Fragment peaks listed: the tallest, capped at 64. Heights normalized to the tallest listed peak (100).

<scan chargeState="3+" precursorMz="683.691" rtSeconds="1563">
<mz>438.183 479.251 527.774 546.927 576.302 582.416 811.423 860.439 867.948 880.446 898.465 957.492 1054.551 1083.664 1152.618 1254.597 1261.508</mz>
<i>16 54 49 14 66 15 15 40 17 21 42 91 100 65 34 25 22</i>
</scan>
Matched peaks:
y9++	479.251
y10++	527.774
y11++	576.302
b8+	811.423
y8+	860.439
b9-H2O+	880.446
b9+	898.465
y9+	957.492
y10+	1054.551
Candidate: KNISPPSSSPPPPSAEEVTK
ID confidence: good, 90%
Mods: none; Calculated monoisotopic mass: 2048.0426 Da; Backbone bonds with an ion: 5 of 19; Neutral mass: 2048.051 Da; Peptide ends: one end was not made by the enzyme; Residues whose order the peaks leave open: K1-S8, P13-K20

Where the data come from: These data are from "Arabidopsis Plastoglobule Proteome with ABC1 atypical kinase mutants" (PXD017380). The sample was prepared from Arabidopsis thaliana. Sample details: strain: Col-0; time: 2.5 weeks growth; medium: soil, 16 hour photoperiod. Enzyme used for proteolysis: trypsin. MS instrument: Q Exactive.